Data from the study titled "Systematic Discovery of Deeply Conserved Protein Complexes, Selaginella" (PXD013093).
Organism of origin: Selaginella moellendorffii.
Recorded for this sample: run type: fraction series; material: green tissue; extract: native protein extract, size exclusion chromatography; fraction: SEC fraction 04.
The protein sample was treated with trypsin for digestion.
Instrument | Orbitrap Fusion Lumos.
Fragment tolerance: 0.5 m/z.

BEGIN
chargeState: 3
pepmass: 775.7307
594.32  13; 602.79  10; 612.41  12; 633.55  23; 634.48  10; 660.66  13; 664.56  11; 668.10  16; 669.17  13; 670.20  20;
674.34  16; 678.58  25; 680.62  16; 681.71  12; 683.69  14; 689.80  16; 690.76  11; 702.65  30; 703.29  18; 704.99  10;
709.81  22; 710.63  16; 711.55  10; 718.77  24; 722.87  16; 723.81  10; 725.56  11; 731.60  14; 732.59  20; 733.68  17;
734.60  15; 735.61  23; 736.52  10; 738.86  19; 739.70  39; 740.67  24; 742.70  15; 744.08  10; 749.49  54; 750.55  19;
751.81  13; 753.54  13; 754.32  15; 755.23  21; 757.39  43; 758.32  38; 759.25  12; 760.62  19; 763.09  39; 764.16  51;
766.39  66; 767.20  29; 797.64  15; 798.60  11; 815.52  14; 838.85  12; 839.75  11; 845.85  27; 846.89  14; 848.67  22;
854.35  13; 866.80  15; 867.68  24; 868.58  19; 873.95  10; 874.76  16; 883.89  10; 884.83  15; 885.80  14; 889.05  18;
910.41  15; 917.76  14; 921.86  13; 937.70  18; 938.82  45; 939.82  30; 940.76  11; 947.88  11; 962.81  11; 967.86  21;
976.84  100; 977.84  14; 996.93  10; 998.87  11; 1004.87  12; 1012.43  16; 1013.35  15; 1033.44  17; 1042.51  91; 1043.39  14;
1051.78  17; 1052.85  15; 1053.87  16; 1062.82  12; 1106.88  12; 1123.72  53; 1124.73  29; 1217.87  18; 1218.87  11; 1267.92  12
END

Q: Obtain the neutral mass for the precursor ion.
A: 2324.170 Da, where the mass equals 3 times (m/z − 1.00728).

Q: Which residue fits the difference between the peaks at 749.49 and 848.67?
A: Gap 99.18: valine (V), residue mass 99.07.

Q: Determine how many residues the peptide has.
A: Its length is 22 residues.

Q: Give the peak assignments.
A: 678.58 = y6; 749.49 = y7; 848.67 = y8; 1062.82 = y10; 976.84 = y19^2; 1042.51 = y20^2; 1106.88 = y21^2; 739.70 = b14^2; 750.55 = y7 isotope

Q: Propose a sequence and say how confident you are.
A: IEMPLLALHGTSDVVAETEGSR (95%)